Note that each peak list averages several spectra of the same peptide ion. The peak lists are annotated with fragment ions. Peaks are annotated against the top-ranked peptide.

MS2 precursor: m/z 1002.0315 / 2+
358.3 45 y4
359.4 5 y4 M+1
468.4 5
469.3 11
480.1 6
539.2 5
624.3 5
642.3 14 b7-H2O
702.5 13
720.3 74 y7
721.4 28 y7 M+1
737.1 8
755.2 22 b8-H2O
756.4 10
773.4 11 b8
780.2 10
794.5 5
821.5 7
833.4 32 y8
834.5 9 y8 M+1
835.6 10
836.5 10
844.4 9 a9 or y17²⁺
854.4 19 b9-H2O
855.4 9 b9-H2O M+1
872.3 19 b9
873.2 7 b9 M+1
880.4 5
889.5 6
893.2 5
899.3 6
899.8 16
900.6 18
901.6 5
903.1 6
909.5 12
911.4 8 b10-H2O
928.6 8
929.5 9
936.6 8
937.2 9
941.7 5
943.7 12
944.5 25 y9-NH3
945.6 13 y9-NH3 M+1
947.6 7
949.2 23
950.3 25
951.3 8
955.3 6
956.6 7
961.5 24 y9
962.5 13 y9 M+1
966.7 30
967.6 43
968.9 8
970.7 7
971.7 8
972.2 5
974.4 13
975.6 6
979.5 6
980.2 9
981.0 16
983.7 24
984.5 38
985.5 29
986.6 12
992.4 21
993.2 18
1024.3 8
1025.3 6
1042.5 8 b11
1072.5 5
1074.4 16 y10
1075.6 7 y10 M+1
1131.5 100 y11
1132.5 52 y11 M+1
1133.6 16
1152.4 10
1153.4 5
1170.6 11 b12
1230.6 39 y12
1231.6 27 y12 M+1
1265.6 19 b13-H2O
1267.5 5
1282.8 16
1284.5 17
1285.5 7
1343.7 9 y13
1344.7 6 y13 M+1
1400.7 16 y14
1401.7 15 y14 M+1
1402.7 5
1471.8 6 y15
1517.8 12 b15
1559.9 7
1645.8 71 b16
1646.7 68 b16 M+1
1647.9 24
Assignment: SVEESAGLVGLQLPHQPGGK (almost certain)
Modified residues: none
Formula: C87H143N25O29
Backbone bonds with an ion: 11 of 19
Protein match: Protein FMC1 homolog (Fmc1, Q4G012)
Species: Rattus norvegicus
Residues whose order the peaks leave open: S1-S5, P14-H15, P17-K20

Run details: The sample was prepared from Rattus norvegicus. Peptides were fragmented with CID. Low-resolution MS/MS; allow 0.5 m/z on fragment masses.